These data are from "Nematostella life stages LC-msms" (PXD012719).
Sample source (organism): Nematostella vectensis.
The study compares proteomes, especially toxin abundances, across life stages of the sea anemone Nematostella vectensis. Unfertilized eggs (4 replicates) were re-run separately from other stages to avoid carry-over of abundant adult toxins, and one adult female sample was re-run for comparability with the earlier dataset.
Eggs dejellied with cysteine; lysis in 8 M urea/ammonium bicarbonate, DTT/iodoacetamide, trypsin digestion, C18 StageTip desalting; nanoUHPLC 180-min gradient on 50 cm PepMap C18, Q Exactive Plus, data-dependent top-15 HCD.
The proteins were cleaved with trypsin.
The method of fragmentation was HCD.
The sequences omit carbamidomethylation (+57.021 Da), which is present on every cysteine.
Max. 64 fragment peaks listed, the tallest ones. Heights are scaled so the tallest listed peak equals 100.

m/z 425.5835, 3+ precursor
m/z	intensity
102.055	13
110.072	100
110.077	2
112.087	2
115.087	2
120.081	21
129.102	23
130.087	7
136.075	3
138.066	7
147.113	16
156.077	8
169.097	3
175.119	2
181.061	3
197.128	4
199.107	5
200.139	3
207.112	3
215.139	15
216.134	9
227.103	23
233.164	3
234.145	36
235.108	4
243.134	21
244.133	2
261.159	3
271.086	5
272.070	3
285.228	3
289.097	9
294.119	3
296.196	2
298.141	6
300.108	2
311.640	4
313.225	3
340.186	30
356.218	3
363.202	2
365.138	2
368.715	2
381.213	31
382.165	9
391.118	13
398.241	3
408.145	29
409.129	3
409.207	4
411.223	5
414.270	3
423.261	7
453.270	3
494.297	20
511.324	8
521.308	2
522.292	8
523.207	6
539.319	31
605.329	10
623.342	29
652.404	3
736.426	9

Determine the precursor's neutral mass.
The expression (m/z − 1.00728) × 3 evaluates to 1273.729 Da.

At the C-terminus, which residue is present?
Lysine (K).

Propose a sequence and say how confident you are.
KAPEILEIFSK, probability 0.99

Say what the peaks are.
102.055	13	immonium E
110.072	100	n/a
110.077	2	n/a
112.087	2	n/a
115.087	2	n/a
120.081	21	immonium F
129.102	23	y1-18
130.087	7	y1-17
136.075	3	n/a
138.066	7	n/a
147.113	16	y1
156.077	8	n/a
169.097	3	n/a
175.119	2	n/a
181.061	3	n/a
197.128	4	n/a
199.107	5	n/a
200.139	3	b2
207.112	3	n/a
215.139	15	n/a
216.134	9	y2-18
227.103	23	n/a
233.164	3	n/a
234.145	36	y2
235.108	4	n/a
243.134	21	n/a
244.133	2	n/a
261.159	3	b5-18(2+)
271.086	5	n/a
272.070	3	n/a
285.228	3	n/a
289.097	9	n/a
294.119	3	n/a
296.196	2	n/a
298.141	6	int APE
300.108	2	n/a
311.640	4	n/a
313.225	3	n/a
340.186	30	int PEI
356.218	3	int EIL
363.202	2	y3-18
365.138	2	n/a
368.715	2	y6(2+)
381.213	31	y3
382.165	9	n/a
391.118	13	n/a
398.241	3	n/a
408.145	29	n/a
409.129	3	n/a
409.207	4	b4-17
411.223	5	int APEI
414.270	3	n/a
423.261	7	n/a
453.270	3	int PEIL
494.297	20	y4
511.324	8	a5
521.308	2	b9(2+)
522.292	8	b5-17
523.207	6	n/a
539.319	31	b5
605.329	10	y5-18
623.342	29	y5
652.404	3	b6
736.426	9	y6